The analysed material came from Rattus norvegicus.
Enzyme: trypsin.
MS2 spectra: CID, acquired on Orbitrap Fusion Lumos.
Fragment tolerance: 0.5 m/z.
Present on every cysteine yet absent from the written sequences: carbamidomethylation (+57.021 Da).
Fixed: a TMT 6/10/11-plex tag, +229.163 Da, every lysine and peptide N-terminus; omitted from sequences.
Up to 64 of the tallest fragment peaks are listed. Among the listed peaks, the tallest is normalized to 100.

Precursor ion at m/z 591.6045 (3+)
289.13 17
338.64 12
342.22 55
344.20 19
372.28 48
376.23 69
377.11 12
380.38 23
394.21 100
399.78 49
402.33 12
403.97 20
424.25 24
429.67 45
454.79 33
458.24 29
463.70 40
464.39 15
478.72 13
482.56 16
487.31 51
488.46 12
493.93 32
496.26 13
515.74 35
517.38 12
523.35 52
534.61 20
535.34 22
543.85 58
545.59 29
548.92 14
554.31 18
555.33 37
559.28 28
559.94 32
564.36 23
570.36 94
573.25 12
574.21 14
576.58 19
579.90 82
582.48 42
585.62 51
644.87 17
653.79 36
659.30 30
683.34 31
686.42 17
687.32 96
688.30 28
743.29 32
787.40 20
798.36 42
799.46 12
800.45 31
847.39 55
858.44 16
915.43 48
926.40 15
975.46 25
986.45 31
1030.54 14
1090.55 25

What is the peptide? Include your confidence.
NEDVCQDCM(ox)K
Assignment confidence: confident
Next best: n/a

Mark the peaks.
  342.22 y3^2
  344.20 b1
  376.23 y1
  377.11 y1 isotope
  399.78 y4^2
  424.25 b5^2
  463.70 y5^2
  523.35 y2
  543.85 y6^2
  545.59 b7^2
  585.62 p-H2O^3
  683.34 y3
  687.32 b4
  688.30 b4 isotope
  798.36 y4
  799.46 y4 isotope
  847.39 b5
  926.40 y5
  975.46 b6
  1090.55 b7

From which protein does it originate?
Prosaposin (Psap, P10960), residues 193 to 202.